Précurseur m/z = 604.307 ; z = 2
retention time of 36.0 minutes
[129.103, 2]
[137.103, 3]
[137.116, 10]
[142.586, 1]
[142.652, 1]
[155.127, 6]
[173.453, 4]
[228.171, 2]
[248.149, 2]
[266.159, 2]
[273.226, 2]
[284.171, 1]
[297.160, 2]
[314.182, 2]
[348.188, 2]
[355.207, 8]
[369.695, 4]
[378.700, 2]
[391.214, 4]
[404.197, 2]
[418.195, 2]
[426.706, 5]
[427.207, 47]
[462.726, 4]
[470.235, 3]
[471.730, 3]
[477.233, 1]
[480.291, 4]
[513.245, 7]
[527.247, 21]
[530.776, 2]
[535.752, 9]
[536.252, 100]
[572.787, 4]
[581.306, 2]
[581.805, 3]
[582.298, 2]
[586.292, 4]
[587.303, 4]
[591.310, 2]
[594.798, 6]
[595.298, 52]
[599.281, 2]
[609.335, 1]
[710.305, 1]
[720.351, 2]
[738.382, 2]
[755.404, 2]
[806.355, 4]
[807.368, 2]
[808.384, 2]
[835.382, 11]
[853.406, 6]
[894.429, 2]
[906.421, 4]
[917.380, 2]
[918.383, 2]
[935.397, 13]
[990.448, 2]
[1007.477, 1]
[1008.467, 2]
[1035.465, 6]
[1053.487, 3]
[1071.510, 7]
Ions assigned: 137.116 -> y1-H2O, 155.127 -> y1, 266.159 -> y2-H2O, 284.171 -> y2, 297.160 -> b2-NH3, 314.182 -> b2, 355.207 -> y3, 369.695 -> b5^2, 427.207 -> b6^2, 462.726 -> b7^2, 470.235 -> y4, 480.291 -> b3, 527.247 -> b8^2, 530.776 -> y8^2, 591.310 -> internal R[Label:13C(6)15N(4)]R[Label:13C(6)15N(4)]EE, 595.298 -> precursor-H2O^2, 599.281 -> y5, 609.335 -> b4, 710.305 -> y6-H2O, 738.382 -> b5, 853.406 -> b6, 894.429 -> y7, 906.421 -> b7-H2O, 1035.465 -> b8-H2O, 1053.487 -> b8
Peptide: FR[Label:13C(6)15N(4)]R[Label:13C(6)15N(4)]EEDAEK[Label:13C(6)15N(2)]
Confidence in the match: very strong
Intensity explained: 46%
Cleavages seen: 8 of 8
Neutral mass: 1206.599 Da

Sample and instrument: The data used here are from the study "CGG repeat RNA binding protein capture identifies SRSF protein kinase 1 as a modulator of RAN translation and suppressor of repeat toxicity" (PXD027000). Sample species: Homo sapiens. Protein cleavage by trypsin. Spectra were acquired by HCD fragmentation; the instrument was Orbitrap Fusion.